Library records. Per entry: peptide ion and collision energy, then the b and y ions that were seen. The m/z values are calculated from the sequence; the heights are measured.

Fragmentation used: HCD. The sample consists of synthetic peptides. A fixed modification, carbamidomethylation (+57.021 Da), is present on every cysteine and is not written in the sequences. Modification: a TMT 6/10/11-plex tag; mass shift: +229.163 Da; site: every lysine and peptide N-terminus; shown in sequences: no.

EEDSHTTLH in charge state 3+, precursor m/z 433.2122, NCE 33
• 156.077 — 1000 y1
• 269.161 — 140 y2
• 304.661 — 70 y5²⁺
• 348.177 — 80 y6²⁺
• 359.213 — 90 b1
• 370.208 — 40 y3
• 405.691 — 30 y7²⁺
• 414.190 — 140 b5²⁺
• 464.714 — 90 b6²⁺
• 470.212 — 20 y8²⁺
• 471.256 — 120 y4
• 488.255 — 130 b2
• 515.238 — 20 b7²⁺
• 603.282 — 630 b3
• 608.315 — 20 y5
• 690.314 — 270 b4
• 827.373 — 30 b5

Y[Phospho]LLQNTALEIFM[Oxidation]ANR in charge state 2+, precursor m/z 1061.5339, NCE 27
• 175.119 — 620 y1
• 289.162 — 300 y2
• 360.199 — 310 y3
• 473.200 — 910 b1
• 507.234 — 220 y4
• 586.284 — 760 b2
• 654.303 — 690 y5
• 699.368 — 970 b3
• 767.387 — 820 y6
• 827.427 — 750 b4
• 896.429 — 600 y7
• 941.469 — 450 b5
• 1009.514 — 440 y8
• 1042.517 — 560 b6
• 1080.551 — 640 y9
• 1113.554 — 420 b7
• 1181.598 — 280 y10
• 1226.638 — 580 b8
• 1295.641 — 480 y11
• 1355.681 — 1000 b9
• 1423.700 — 640 y12
• 1468.765 — 730 b10
• 1536.784 — 380 y13
• 1615.833 — 230 b11
• 1649.868 — 430 y14

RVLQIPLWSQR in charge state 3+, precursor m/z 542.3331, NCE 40
• 175.119 — 370 y1
• 193.639 — 170 b1²⁺
• 243.174 — 50 b2²⁺
• 299.716 — 120 b3²⁺
• 303.178 — 50 y2
• 363.745 — 790 b4²⁺
• 386.271 — 70 b1
• 390.210 — 170 y3
• 393.716 — 60 y6²⁺
• 420.287 — 180 b5²⁺
• 468.813 — 250 b6²⁺
• 485.340 — 30 b2
• 525.355 — 180 b7²⁺
• 576.289 — 470 y4
• 598.424 — 180 b3
• 618.395 — 20 b8²⁺
• 661.911 — 20 b9²⁺
• 689.373 — 320 y5
• 725.940 — 20 b10²⁺
• 726.482 — 410 b4
• 786.426 — 1000 y6
• 839.566 — 110 b5
• 899.510 — 70 y7
• 1027.568 — 30 y8
• 1049.703 — 60 b7
• 1140.652 — 20 y9
• 1239.721 — 10 y10

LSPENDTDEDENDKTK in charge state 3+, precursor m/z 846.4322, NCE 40
• 343.254 — 1000 b1
• 376.276 — 430 y1
• 417.794 — 820 y3²⁺
• 430.286 — 970 b2
• 475.308 — 50 y4²⁺
• 477.323 — 360 y2
• 532.329 — 140 y5²⁺
• 596.851 — 380 y6²⁺
• 654.364 — 90 y7²⁺
• 656.382 — 270 b4
• 718.885 — 230 y8²⁺
• 770.425 — 100 b5
• 776.399 — 60 y9²⁺
• 826.923 — 190 y10²⁺
• 834.581 — 260 y3
• 884.436 — 50 y11²⁺
• 885.452 — 390 b6
• 941.458 — 110 y12²⁺
• 949.608 — 70 y4
• 986.499 — 50 b7
• 1005.979 — 50 y13²⁺
• 1054.505 — 190 y14²⁺
• 1063.651 — 100 y5
• 1098.021 — 90 y15²⁺
• 1101.526 — 230 b8
• 1230.569 — 40 b9
• 1307.721 — 50 y7
• 1345.596 — 140 b10
• 1436.763 — 50 y8
• 1474.638 — 30 b11
• 1551.790 — 40 y9
• 1703.708 — 40 b13

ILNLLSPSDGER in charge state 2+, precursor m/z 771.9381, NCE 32
• 175.119 — 240 y1
• 343.254 — 440 b1
• 361.183 — 1000 y3
• 456.338 — 230 b2
• 476.210 — 20 y4
• 563.242 — 10 y5
• 570.381 — 260 b3
• 660.295 — 140 y6
• 683.465 — 290 b4
• 747.327 — 200 y7
• 796.549 — 330 b5
• 860.411 — 180 y8
• 883.581 — 330 b6
• 973.495 — 100 y9
• 1067.666 — 20 b8
• 1087.538 — 210 y10
• 1182.693 — 350 b9
• 1200.622 — 370 y11
• 1239.715 — 10 b10
• 1368.757 — 80 b11

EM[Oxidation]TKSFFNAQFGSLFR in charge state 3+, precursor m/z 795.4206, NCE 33
• 175.119 — 893 y1
• 322.187 — 143 y2
• 359.213 — 661 b1
• 435.271 — 125 y3
• 482.781 — 161 b4²⁺
• 522.303 — 89 y4
• 526.297 — 161 b5²⁺
• 579.325 — 322 y5
• 599.831 — 303 b6²⁺
• 673.365 — 303 b7²⁺
• 726.393 — 447 y6
• 730.386 — 482 b8²⁺
• 765.905 — 393 b9²⁺
• 829.934 — 393 b10²⁺
• 854.452 — 268 y7
• 889.483 — 1000 y13²⁺
• 903.468 — 125 b11²⁺
• 925.489 — 339 y8
• 931.979 — 125 b12²⁺
• 940.007 — 303 y14²⁺
• 975.495 — 196 b13²⁺
• 1032.037 — 107 b14²⁺
• 1039.532 — 339 y9
• 1105.571 — 107 b15²⁺
• 1186.600 — 232 y10
• 1333.669 — 71 y11
• 1420.701 — 71 y12

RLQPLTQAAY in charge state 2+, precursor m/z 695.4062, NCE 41
• 182.081 — 495 y1
• 253.118 — 137 y2
• 386.271 — 232 b1
• 419.279 — 495 b5²⁺
• 469.803 — 453 b6²⁺
• 499.355 — 200 b2
• 533.832 — 1000 b7²⁺
• 569.351 — 179 b8²⁺
• 604.869 — 32 b9²⁺
• 627.414 — 347 b3
• 724.467 — 63 b4
• 837.551 — 189 b5
• 938.598 — 305 b6
• 1066.657 — 158 b7
• 1137.694 — 42 b8

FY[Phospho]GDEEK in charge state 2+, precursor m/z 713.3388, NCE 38
• 376.276 — 980 y1
• 377.239 — 640 b1
• 505.318 — 440 y2
• 620.268 — 220 b2
• 634.361 — 910 y3
• 677.290 — 80 b3
• 749.388 — 120 y4
• 792.317 — 1000 b4
• 806.409 — 400 y5
• 921.359 — 250 b5
• 1049.439 — 270 y6
• 1050.402 — 420 b6

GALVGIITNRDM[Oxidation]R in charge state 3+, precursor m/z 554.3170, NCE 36
• 175.119 — 127 y1
• 287.192 — 25 b1
• 322.154 — 392 y2
• 358.229 — 63 b2
• 471.313 — 139 b3
• 570.381 — 63 b4
• 612.885 — 38 b10²⁺
• 627.403 — 228 b5
• 670.398 — 1000 b11²⁺
• 740.487 — 101 b6
• 853.571 — 13 b7

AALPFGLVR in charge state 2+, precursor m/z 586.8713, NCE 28
• 175.119 — 980 y1
• 274.187 — 50 y2
• 301.207 — 450 b1
• 372.244 — 380 b2
• 485.328 — 1000 b3
• 688.414 — 840 y6
• 729.450 — 170 b5
• 786.471 — 520 b6
• 801.498 — 320 y7
• 872.535 — 490 y8
• 899.555 — 610 b7
• 998.624 — 590 b8